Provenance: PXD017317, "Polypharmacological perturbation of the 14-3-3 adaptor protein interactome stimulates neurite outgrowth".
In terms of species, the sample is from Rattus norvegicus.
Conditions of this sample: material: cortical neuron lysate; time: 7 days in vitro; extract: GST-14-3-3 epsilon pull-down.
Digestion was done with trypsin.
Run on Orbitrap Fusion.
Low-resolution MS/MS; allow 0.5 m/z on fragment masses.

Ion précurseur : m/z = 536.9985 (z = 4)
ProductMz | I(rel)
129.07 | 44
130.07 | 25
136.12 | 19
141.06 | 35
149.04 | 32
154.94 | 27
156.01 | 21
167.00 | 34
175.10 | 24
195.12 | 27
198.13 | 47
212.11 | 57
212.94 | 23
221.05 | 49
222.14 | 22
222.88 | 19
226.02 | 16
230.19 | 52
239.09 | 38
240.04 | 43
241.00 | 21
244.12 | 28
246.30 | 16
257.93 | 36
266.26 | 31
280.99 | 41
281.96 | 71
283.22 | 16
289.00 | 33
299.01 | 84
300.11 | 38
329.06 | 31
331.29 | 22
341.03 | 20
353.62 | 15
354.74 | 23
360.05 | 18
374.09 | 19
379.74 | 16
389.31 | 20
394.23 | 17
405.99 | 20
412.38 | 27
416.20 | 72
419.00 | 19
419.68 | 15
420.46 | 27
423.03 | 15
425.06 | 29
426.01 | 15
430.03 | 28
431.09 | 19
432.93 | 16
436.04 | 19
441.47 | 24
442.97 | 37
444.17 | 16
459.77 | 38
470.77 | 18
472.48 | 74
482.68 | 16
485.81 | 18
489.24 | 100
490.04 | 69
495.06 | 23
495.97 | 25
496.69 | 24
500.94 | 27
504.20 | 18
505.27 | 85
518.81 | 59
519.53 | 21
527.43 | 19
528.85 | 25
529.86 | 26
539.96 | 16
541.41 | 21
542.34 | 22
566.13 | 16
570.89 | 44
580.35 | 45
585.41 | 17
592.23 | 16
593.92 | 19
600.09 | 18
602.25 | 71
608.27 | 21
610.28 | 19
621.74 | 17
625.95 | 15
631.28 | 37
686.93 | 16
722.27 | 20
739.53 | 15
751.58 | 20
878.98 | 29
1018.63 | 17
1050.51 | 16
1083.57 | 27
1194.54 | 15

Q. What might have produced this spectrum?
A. QEPQGQEHQGGETHLAENR
P(correct): 99%

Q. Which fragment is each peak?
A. y(1) 175.10, a(2) 230.19, b(2)-H2O 240.04, b(2) 257.93, y(2) 289.00, y(4) 489.24, y(10)++ 542.34, y(5) 602.25, y(6)-NH3 722.27, y(13)++ or y(6) 739.53, y(10) 1083.57